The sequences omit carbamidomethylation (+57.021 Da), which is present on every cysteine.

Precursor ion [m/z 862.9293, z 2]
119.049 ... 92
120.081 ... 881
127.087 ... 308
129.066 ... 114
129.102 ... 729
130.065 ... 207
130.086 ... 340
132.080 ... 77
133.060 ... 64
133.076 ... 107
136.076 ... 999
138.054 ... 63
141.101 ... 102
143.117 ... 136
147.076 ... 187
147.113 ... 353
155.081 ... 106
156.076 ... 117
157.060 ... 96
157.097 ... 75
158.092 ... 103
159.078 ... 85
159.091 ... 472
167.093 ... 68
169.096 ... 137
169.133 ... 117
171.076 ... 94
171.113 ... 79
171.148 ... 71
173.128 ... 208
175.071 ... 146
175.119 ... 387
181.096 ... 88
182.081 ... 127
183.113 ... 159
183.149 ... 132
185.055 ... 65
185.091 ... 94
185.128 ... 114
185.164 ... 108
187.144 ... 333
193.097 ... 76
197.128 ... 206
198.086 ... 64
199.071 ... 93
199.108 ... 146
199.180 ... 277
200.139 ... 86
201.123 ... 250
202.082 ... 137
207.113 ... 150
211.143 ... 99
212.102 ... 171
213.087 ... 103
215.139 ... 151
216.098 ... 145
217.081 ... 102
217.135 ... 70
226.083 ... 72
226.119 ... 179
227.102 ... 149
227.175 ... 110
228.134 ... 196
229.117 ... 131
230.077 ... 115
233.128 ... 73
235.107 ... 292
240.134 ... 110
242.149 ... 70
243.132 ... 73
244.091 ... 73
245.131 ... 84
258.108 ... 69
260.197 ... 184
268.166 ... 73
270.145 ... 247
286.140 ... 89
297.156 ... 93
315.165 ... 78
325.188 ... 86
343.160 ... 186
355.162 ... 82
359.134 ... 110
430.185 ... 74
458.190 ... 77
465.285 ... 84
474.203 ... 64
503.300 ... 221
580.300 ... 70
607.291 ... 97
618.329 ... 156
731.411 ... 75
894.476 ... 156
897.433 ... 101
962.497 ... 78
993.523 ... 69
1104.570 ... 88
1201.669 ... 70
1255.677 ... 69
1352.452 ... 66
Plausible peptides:
* LSSDSNQVYLDGWLK (prob. 0.85)
Chemical formula: C77H117N19O26; Monoisotopic mass: 1723.8417 Da; Bonds covered: 8 of 14; Measured neutral mass: 1723.844 Da; Residues whose order the peaks leave open: L1-S2, S3-Q7, G12-W13
Interpreted peaks: 129.10 y1-H2O | 130.09 y1-NH3 | 136.08 Imm-Y | 147.11 y1 | 159.09 Imm-W | 173.13 a2 | 183.11 b2-H2O | 201.12 b2 | 260.20 y2 | 270.15 b3-H2O | 286.14 LDG internal | 359.13 DGW internal | 503.30 y4 | 618.33 y5 | 731.41 y6 | 894.48 y7 | 993.52 y8 | 1104.57 y9-NH3

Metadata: The peptides result from digestion with trypsin. Fragmentation by HCD.